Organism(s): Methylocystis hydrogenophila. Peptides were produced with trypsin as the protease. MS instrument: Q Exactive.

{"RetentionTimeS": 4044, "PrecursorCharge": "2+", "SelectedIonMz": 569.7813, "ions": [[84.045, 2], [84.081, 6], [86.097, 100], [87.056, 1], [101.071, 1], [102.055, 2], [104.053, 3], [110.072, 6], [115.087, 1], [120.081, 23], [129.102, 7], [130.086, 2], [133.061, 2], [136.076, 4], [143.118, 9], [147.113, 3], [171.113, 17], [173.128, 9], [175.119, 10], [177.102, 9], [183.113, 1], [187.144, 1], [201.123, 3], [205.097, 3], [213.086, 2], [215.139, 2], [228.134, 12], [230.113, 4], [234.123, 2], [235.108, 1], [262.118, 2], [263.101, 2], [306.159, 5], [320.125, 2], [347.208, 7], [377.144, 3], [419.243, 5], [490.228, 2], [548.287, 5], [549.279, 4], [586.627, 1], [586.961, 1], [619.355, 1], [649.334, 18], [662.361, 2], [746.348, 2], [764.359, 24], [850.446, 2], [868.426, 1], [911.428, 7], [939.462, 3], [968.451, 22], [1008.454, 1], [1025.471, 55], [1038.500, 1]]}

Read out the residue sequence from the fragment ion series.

Precursor m/z 569.7813 at 2+ works out to 1137.548 Da neutral mass.

y ladder as read from the C-terminus, with water plus a proton (19.018) as the base:
y1 175.119: +156.101 = R
y2 306.159: +131.040 = M
y3 419.243: +113.084 = L/I
y4 548.287: +129.044 = E
y5 649.334: +101.047 = T
y6 764.359: +115.025 = D
y7 911.428: +147.069 = F
y8 968.451: +57.023 = G
y9 1025.471: +57.020 = G
Taking the last y ion from MH+ leaves 113.08 = L/I

Take a proton (1.007) as the start and read the b series from the N-terminus:
b2 171.113: +170.106 = possibly A + V, or G + L/I
b3 228.134: +57.021 = G
b5 490.228: +262.094 = possibly D + F, or M + M

Match = IGGFDTELMR, mass (calc.) = 1137.549 Da. Note that the steps do not separate L from I.

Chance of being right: 0.99
Ion assignments:
m/z 84.045: imm(E-H2O)
m/z 86.097: imm(L/I)
m/z 102.055: imm(E)
m/z 104.053: imm(M)
m/z 120.081: imm(F)
m/z 143.118: a2
m/z 171.113: b2
m/z 175.119: y1
m/z 177.102: int(GF-CO)
m/z 205.097: int(GF)
m/z 228.134: b3
m/z 235.108: int(FD-CO)
m/z 262.118: int(GGF)
m/z 263.101: int(FD)
m/z 306.159: y2
m/z 320.125: int(GFD)
m/z 377.144: int(GGFD)
m/z 419.243: y3
m/z 490.228: b5
m/z 548.287: y4
m/z 649.334: y5
m/z 746.348: y6-H2O
m/z 764.359: y6
m/z 911.428: y7
m/z 968.451: y8
m/z 1008.454: y9-NH3
m/z 1025.471: y9